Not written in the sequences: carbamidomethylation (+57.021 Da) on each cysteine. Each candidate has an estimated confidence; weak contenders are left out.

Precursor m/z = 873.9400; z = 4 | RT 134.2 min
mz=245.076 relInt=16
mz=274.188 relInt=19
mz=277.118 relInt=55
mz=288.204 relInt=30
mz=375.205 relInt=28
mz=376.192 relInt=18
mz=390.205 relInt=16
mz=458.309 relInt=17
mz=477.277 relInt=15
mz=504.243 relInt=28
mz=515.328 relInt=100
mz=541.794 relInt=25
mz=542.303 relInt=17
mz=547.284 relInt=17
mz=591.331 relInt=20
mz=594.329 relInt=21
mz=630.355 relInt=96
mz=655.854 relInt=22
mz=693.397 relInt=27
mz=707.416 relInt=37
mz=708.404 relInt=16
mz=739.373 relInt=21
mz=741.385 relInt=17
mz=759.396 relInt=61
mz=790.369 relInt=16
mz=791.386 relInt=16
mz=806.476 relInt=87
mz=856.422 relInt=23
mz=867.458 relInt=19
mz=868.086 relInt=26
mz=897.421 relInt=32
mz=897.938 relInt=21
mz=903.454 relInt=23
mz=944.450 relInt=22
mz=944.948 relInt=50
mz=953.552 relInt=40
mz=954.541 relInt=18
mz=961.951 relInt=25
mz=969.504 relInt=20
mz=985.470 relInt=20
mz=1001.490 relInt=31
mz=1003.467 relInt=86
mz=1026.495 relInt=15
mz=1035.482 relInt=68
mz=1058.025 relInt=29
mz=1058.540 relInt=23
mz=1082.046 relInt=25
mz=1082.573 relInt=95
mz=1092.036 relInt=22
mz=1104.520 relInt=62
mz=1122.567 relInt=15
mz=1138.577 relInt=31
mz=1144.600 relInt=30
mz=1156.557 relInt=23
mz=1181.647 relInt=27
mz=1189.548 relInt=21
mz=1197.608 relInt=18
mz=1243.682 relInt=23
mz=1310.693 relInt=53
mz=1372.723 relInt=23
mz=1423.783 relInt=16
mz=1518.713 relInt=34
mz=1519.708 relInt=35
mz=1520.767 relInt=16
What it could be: {"IPPNATLVFEVELFEFKGEDLTEDEDGGIIR": "strong", "PIPNATLVFEVELFEFKGEDLTEDEDGGIIR": "very weak"}
These differ by one swap of neighbours.
Calculated mass: 3491.7348 Da; Error: -1.1 ppm; Intensity explained: 62%; Neutral mass: 3491.731 Da
Explained peaks under the best match: 245.08: int(ED), 277.12: int(FE), 288.20: y2, 458.31: y4, 515.33: y5, 594.33: b6, 630.36: y6, 707.42: b7, 741.39: y7-H2O, 759.40: y7, 806.48: b8, 856.42: y8-H2O, 897.42: y16++, 953.55: b9, 961.95: y17++, 985.47: y9-H2O, 1003.47: y9, 1026.50: y18-H2O++, 1035.48: y18++, 1082.57: b10, 1092.04: y19++, 1104.52: y10, 1138.58: b20++, 1156.56: y20++, 1181.65: b11, 1310.69: b12, 1423.78: b13, 1518.71: y14, 1519.71: y14 iso1

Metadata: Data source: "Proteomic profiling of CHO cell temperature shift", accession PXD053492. Organism: Cricetulus griseus. Recorded for this sample: strain: CHO-K1 (monoclonal antibody producing); material: cells; medium: SFM-II; treatment: 37 °C (no shift). Protease used: trypsin. Recorded with HCD fragmentation (instrument: Orbitrap Eclipse).